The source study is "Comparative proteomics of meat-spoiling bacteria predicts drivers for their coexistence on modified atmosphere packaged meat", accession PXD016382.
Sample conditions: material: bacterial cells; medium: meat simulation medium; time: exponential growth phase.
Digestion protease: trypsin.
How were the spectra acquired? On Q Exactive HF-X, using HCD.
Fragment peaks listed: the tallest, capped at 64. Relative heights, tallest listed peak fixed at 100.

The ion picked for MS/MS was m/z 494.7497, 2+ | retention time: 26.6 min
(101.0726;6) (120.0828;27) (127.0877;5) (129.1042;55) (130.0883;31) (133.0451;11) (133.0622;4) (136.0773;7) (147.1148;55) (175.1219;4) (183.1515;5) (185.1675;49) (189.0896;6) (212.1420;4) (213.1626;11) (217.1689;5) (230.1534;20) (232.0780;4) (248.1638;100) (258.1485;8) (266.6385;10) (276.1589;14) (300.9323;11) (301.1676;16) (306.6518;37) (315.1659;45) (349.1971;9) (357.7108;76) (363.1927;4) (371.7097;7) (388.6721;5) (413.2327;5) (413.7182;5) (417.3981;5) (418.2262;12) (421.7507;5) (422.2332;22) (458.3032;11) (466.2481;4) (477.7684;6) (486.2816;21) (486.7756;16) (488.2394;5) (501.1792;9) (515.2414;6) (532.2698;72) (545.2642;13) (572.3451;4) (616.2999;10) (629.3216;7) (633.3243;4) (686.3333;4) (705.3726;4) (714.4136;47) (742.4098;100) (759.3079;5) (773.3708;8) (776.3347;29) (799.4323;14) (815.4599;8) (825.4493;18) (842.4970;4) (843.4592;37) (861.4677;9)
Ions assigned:
147.11 y1
276.16 y2
488.24 y4
545.26 y5
616.30 y6
776.33 y7
388.67 y7^2+
213.16 b2
129.10 y1-H2O
130.09 y1-NH3
258.15 y2-H2O
759.31 y7-NH3
185.17 a2
133.05 imm(C(cam))
Peptide: LVC[Carbamidomethyl]AGPN[Deamidated]EK
Est. probability: 98%
Modifications: carbamidomethylation on C3 and deamidation on N7
Molecular formula: C41H69N11O15S
Theoretical neutral mass: 987.4695 Da
Cleavages seen: 6 of 8
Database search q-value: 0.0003
Taxon: Carnobacterium maltaromaticum
Observed mass: 987.485 Da
Order taken from the database: L1-V2, P6-N7